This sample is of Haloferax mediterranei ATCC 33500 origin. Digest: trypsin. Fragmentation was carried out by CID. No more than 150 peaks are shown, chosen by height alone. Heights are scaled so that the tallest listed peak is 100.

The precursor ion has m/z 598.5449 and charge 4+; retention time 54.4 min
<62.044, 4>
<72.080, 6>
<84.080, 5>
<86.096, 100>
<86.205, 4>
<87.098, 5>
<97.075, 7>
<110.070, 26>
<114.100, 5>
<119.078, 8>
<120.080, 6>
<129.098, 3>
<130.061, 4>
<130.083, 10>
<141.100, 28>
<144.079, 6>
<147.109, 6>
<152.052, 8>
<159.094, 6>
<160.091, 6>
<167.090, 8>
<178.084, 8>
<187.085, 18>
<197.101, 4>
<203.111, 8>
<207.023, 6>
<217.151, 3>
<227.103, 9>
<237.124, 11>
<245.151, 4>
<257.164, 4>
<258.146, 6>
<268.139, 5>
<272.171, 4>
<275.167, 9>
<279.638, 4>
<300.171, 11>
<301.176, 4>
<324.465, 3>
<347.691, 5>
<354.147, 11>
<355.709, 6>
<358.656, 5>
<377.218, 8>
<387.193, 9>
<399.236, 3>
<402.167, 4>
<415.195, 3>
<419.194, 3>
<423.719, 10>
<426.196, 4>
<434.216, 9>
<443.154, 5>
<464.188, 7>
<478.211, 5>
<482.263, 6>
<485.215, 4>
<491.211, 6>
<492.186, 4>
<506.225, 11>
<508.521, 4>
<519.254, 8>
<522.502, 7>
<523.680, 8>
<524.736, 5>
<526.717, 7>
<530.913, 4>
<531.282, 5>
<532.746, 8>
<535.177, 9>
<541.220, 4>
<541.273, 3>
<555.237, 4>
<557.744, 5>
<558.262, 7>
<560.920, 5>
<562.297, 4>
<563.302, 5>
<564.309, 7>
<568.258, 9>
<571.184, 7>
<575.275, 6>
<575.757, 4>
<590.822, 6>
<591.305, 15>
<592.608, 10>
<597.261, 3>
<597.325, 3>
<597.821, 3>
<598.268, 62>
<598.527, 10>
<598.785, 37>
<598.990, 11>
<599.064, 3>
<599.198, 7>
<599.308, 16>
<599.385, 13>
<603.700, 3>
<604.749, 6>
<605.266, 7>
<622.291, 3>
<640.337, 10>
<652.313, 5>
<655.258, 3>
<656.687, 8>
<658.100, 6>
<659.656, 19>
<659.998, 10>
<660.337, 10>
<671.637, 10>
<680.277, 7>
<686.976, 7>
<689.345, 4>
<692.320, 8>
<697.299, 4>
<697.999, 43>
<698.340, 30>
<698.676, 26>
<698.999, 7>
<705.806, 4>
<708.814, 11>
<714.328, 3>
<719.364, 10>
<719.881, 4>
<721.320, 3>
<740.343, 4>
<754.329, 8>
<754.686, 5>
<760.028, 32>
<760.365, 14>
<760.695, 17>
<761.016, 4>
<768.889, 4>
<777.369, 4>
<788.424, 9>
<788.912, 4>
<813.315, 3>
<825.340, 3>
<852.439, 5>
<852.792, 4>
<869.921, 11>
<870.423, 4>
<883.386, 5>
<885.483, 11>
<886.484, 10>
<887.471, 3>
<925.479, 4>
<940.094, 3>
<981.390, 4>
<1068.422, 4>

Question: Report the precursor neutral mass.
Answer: The calculation (m/z − 1.00728) × 4 returns 2390.150 Da.

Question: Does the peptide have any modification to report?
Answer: No modifications to list.

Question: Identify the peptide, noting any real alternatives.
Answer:
1. LWDTHWDGTVASHPVQGQTQK, 99%

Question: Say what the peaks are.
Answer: 72.080 imm V, 84.080 imm K-NH3, 86.096 imm L/I, 87.098 imm L/I isotope, 110.070 imm H, 159.094 imm W, 258.146 y_2-NH3+, 272.171 a_2+, 275.167 y_2+, 300.171 b_2+, 301.176 b_2+ isotope, 415.195 b_3+, 506.225 b_8++, 568.258 b_15+++, 640.337 y_12++, 659.656 y_18+++, 689.345 y_6+, 697.999 y_19+++, 698.340 y_19+++ isotope, 698.676 y_19+++ 2nd isotope, 719.364 y_14++, 760.028 y_20+++, 760.365 y_20+++ isotope, 760.695 y_20+++ 2nd isotope, 788.424 y_7+, 869.921 y_16++, 870.423 y_16++ isotope, 885.483 y_8+, 886.484 y_8+ isotope

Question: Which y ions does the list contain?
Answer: y2, y6, y7, y8, y12, y14, y16, y18, y19 and y20.